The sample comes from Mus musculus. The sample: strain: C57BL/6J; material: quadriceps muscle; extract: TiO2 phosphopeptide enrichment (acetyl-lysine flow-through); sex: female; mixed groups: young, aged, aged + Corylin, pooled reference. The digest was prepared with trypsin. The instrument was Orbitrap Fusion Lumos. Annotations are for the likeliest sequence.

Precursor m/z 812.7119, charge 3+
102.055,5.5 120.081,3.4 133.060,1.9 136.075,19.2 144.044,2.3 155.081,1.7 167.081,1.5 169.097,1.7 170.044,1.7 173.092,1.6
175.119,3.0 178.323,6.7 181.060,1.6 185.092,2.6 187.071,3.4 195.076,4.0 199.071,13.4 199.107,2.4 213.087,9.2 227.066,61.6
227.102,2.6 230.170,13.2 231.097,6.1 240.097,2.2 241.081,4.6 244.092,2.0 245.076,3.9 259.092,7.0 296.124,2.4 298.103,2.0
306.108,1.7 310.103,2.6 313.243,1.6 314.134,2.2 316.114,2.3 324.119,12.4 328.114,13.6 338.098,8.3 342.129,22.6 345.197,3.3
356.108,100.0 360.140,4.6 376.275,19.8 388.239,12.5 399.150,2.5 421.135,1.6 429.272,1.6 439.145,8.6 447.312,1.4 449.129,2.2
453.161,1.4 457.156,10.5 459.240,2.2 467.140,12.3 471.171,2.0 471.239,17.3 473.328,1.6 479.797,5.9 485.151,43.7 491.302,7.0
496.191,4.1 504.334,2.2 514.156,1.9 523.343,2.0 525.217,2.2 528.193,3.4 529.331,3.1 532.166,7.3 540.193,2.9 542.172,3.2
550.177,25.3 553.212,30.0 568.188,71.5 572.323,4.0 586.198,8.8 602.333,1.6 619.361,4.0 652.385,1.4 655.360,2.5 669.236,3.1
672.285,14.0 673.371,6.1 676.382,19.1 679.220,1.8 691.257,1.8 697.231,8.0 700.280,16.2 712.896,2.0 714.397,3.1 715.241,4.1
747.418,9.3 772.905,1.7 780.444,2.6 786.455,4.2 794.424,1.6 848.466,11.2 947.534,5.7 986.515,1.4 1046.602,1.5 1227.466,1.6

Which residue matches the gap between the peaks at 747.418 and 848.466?
With a residue mass of 101.048, threonine (T) matches the gap of 101.048.

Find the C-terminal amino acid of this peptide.
Lysine (K)

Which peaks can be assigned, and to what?
376.275 = y(1); 491.302 = y(2); 619.361 = y(3); 676.382 = y(4); 747.418 = y(5); 848.466 = y(6); 947.534 = y(7); 1046.602 = y(8); 345.197 = b(1); 496.191 = b(2); 553.212 = b(3); 700.280 = b(4); 1227.466 = b(9); 602.333 = y(3)-NH3; 525.217 = a(3); 672.285 = a(4); 102.055 = imm. E; 120.081 = imm. F; 136.075 = imm. Y; 230.170 = cleaved tag

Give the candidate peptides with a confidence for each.
(tmt)-DC(triox)GFPDEGEYVVTAGQDK(tmt)
Estimated confidence: 90%

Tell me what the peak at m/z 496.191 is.
Ion b(2) is the peak at m/z 496.191: the first 2 residues (DC), charge 1+.

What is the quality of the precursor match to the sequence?
A theoretical m/z of 812.7141 puts the error at -2.7 ppm.

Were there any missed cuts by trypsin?
Zero.